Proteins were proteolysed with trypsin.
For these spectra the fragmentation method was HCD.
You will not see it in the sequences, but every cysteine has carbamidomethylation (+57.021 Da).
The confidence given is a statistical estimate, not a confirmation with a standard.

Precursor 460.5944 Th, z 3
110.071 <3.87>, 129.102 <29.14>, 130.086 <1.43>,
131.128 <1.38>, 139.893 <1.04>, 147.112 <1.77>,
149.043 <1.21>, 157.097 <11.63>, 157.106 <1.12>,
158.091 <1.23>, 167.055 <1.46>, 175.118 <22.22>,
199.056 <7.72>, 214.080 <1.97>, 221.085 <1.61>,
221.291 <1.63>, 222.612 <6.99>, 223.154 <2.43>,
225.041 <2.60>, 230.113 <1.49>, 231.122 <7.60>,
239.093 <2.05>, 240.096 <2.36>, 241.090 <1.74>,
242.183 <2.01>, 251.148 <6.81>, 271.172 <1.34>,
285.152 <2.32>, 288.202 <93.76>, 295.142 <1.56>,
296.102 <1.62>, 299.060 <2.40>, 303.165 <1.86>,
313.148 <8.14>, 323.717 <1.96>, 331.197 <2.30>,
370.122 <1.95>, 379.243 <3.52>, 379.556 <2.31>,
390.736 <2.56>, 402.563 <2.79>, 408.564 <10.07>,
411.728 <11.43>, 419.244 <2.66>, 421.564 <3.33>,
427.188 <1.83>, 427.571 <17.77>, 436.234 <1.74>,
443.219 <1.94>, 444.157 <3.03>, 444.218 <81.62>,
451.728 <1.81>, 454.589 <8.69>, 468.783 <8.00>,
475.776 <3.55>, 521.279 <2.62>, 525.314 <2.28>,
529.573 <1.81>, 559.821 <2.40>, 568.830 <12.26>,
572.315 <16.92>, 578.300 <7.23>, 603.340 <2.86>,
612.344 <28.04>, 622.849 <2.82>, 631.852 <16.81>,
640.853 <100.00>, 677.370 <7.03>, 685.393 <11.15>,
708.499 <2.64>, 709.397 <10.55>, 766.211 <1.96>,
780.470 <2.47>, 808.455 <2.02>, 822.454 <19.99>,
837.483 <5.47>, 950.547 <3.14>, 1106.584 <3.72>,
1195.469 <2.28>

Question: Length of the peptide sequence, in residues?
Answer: 13 residues.

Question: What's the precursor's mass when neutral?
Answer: M = (m/z − 1.00728) × 3 = 1378.761 Da.

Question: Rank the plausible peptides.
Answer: VGSSVKHLKPGDR
Match confidence: 0.99

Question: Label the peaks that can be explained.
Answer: {"immonium H": 110.07, "a2": 129.10, "b2": 157.10, "y1-H2O": 157.11, "y1-NH3": 158.09, "y1": 175.12, "y4^2+": 222.61, "internal HL-CO": 223.15, "internal LK": 242.18, "internal HL": 251.15, "b4-H2O": 313.15, "internal KHL": 379.24, "y10^3+": 379.56, "y11^3+": 408.56, "y7^2+": 411.73, "y4-NH3": 427.19, "y12^3+": 427.57, "y4": 444.22, "prec-H2O^3+": 454.59, "b9^2+": 468.78, "y8^2+": 475.78, "y9^2+": 525.31, "y10-H2O^2+": 559.82, "y10^2+": 568.83, "y5": 572.32, "b12^2+": 603.34, "y11^2+": 612.34, "y12-H2O^2+": 631.85, "y12^2+": 640.85, "b7-H2O": 677.37, "y6": 685.39, "a8": 780.47, "b8": 808.46, "y7": 822.45, "y8": 950.55}